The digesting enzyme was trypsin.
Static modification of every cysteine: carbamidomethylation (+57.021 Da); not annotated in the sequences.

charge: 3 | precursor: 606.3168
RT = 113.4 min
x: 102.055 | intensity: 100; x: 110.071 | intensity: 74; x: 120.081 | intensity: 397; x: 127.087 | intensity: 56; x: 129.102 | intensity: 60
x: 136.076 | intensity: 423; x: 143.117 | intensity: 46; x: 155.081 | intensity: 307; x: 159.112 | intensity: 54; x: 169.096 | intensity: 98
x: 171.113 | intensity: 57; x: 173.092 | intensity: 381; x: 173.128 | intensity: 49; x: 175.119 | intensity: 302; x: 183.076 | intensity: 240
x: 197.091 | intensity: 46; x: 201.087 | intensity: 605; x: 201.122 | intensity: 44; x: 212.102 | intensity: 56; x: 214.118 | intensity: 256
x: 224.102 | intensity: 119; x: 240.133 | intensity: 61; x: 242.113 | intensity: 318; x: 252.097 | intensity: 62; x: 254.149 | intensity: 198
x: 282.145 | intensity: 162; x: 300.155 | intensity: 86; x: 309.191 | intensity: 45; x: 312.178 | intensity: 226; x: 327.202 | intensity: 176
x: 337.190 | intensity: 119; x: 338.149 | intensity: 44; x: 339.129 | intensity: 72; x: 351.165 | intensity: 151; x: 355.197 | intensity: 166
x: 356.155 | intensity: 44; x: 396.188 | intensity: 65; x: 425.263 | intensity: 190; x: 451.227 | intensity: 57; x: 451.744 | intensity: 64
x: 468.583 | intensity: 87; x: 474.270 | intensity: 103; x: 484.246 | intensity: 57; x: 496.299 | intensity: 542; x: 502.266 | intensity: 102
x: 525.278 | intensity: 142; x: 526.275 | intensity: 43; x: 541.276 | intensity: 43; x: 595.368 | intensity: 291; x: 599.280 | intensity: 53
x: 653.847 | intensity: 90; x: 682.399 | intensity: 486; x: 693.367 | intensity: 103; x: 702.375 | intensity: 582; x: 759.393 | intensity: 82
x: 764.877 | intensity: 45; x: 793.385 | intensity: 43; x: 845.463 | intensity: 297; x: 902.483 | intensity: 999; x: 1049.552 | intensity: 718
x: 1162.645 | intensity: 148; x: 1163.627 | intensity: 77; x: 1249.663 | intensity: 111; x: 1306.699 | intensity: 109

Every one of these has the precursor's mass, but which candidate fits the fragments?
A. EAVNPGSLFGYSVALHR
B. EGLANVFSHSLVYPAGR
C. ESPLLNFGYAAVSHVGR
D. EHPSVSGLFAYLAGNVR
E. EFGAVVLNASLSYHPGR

Candidate A, EAVNPGSLFGYSVALHR. A count of matched b and y ions gives 19 for A, 3 for B, 1 for C, 1 for D and 1 for E.

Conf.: 99%
Matched peaks: 175.119 [y1 +R], 312.178 [y2 +H], 425.263 [y3 +L], 496.299 [y4 +A], 595.368 [y5 +V], 682.399 [y6 +S], 845.463 [y7 +Y], 902.483 [y8 +G], 451.744 [y8++], 1049.552 [y9 +F], 525.278 [y9++], 1162.645 [y10 +L], 1249.663 [y11 +S], 1306.699 [y12 +G], 653.847 [y12++], 702.375 [y13++ +P], 759.393 [y14++ +N], 201.087 [b2 +EA], 300.155 [b3 +V], 693.367 [y13-H2O++], 183.076 [b2-H2O], 282.145 [b3-H2O], 396.188 [b4-H2O], 102.055 [a1], 173.092 [a2], 127.087 [internal PG-CO], 143.117 [internal AV-CO], 155.081 [internal PG], 171.113 [internal AV], 173.128 [internal SL-CO], 201.122 [internal SL], 212.102 [internal NP], 214.118 [internal VN], 224.102 [internal PGS-H2O], 242.113 [internal PGS], 355.197 [internal PGSL], 356.155 [internal NPGS], 502.266 [internal PGSLF], 110.071 [H immonium], 120.081 [F immonium], 136.076 [Y immonium]